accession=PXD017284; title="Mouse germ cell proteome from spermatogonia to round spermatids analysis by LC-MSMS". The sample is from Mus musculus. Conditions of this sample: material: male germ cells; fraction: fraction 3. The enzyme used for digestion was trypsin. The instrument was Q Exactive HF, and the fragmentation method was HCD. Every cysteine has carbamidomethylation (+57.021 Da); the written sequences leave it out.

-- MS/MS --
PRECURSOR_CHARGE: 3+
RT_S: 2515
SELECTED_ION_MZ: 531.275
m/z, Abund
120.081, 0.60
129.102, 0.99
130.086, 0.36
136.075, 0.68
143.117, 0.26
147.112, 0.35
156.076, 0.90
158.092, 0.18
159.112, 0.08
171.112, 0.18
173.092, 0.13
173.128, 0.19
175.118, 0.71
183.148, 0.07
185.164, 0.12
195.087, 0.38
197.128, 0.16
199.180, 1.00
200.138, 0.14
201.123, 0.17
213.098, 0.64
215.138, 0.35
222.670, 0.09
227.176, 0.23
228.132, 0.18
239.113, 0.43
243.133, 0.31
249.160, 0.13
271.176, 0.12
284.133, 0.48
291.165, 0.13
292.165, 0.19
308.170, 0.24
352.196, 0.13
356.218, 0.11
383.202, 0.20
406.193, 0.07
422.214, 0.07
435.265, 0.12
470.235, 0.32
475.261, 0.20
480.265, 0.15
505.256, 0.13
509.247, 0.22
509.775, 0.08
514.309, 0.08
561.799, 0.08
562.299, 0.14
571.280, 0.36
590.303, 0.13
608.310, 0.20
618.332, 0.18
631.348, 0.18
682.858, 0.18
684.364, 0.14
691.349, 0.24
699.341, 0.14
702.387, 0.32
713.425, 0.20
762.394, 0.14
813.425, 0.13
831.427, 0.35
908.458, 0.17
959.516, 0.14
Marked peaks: 156.076 (y1); 213.098 (y2); 284.133 (y3); 383.202 (y4); 470.235 (y5); 571.280 (y6); 684.364 (y7); 171.112 (b2); 308.170 (b3); 422.214 (b4); 509.247 (b5); 608.310 (b6); 908.458 (b9); 561.799 (b11^2); 195.087 (y2-18); 590.303 (b6-18); 691.349 (b7-18); 762.394 (b8-18); 143.117 (a2); 228.132 (VAG internal)
Candidate sequences:
1) AVHNSVTAQLTSVAGH (99%)
PTMs: none; Matched intensity: 33%; Bond coverage: 12 of 15; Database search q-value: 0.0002
Likely interfering peptide: LIELYKEAGVGKDR, charge 3, m/z 530.96; its peaks: 175.118 (y1); 227.176 (b2); 356.218 (b3); 475.261 (y4); 631.348 (y6); 702.387 (y7); 831.427 (y8)